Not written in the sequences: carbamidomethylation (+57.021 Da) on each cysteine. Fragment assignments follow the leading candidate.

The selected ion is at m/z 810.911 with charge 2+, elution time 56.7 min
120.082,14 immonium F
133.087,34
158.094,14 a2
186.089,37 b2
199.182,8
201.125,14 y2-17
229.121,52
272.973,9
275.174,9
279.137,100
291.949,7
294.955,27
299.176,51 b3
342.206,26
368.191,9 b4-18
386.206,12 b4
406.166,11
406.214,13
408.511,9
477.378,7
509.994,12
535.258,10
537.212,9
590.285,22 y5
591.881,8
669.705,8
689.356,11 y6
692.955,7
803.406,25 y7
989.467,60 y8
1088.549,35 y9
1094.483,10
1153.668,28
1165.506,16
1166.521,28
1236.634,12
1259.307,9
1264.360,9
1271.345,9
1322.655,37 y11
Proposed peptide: NALSFVWNVNEEAK, 99%
Modifications: none | Chemical formula: C73H109N19O23 | Monoisotopic mass: 1619.7944 Da | Matched intensity: 41% | Backbone bonds with an ion: 8 of 13 | From protein: Grainyhead-like protein 3 homolog (GRHL3, Q8TE85) | Position in protein: 336-349 | Measured neutral mass: 1619.807 Da | Residues the ladder does not order: N1-A2, N10-K14

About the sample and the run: Species sampled: Homo sapiens. Fragmentation type: HCD.